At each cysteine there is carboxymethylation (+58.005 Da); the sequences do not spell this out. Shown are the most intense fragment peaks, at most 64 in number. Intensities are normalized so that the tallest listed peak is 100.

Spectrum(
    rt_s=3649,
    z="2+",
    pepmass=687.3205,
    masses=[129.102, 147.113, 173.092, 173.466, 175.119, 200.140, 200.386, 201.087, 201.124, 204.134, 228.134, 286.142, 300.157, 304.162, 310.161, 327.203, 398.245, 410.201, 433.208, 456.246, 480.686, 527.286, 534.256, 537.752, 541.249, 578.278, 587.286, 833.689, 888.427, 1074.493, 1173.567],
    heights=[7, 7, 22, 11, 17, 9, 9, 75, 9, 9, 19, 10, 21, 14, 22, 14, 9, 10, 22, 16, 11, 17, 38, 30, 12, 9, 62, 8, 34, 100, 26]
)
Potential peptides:
1. AEVGEK(bio)TEER, probability 0.90
Modified residues: biotinylation on K6; Chemical formula: C56H92N16O22S; Calculated monoisotopic mass: 1372.6293 Da; Error: -2.1 ppm; Bond coverage: 7 of 9; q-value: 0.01; Protein match: Lamina-associated polypeptide 2, isoforms beta/gamma (TMPO, P42167); Protein's organism: Homo sapiens; Observed mass: 1372.626 Da
Assigned peaks: a2 173.092, y1 175.119, b2 201.087, int EVG 286.142, b3 300.157, y2 304.162, y3 433.208, y4 534.256, y7 2+ 537.752, int GEK(bio) 541.249, y8-H2O 2+ 578.278, y8 2+ 587.286, y5 888.427, y7 1074.493, y8 1173.567

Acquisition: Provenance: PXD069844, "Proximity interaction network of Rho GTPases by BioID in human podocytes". organism=Homo sapiens. Proteins were subjected to digestion with trypsin. Instrument | Orbitrap Fusion.